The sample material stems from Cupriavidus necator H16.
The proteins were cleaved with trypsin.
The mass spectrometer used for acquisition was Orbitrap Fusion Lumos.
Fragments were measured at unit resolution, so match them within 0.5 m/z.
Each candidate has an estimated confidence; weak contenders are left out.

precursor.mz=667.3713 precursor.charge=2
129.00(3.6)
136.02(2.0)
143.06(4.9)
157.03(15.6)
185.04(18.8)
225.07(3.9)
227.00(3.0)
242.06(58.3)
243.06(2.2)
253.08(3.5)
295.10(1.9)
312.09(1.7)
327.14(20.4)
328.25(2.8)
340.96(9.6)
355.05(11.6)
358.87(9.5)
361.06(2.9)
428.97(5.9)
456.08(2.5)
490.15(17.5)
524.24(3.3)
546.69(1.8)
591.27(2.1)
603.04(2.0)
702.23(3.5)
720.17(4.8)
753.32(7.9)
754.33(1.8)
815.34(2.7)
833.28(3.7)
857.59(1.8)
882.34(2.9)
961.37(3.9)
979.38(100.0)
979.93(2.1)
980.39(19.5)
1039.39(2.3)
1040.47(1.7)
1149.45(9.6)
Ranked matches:
1) ALGLPETQYTLK	99%
Modified residues: none
Molecular formula: C61H100N14O19
Mass error: -0.7 ppm
Bond coverage: 7 of 11
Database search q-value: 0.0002
Order not fixed by the main ion series: A1-L2, T7-Q8, T10-K12
Peak annotations:
129.00(3.6) (y1-H2O)
136.02(2.0) (Imm-Y)
143.06(4.9) (?)
157.03(15.6) (a2)
185.04(18.8) (b2)
225.07(3.9) (b3-NH3)
227.00(3.0) (?)
242.06(58.3) (b3)
243.06(2.2) (?)
253.08(3.5) (?)
295.10(1.9) (?)
312.09(1.7) (?)
327.14(20.4) (a4)
328.25(2.8) (?)
340.96(9.6) (?)
355.05(11.6) (b4)
358.87(9.5) (?)
361.06(2.9) (y3)
428.97(5.9) (?)
456.08(2.5) (?)
490.15(17.5) (y8²⁺)
524.24(3.3) (y4)
546.69(1.8) (?)
591.27(2.1) (?)
603.04(2.0) (?)
702.23(3.5) (?)
720.17(4.8) (?)
753.32(7.9) (y6)
754.33(1.8) (y6 M+1)
815.34(2.7) (?)
833.28(3.7) (?)
857.59(1.8) (?)
882.34(2.9) (y7)
961.37(3.9) (y8-H2O)
979.38(100.0) (y8)
979.93(2.1) (?)
980.39(19.5) (?)
1039.39(2.3) (?)
1040.47(1.7) (?)
1149.45(9.6) (y10)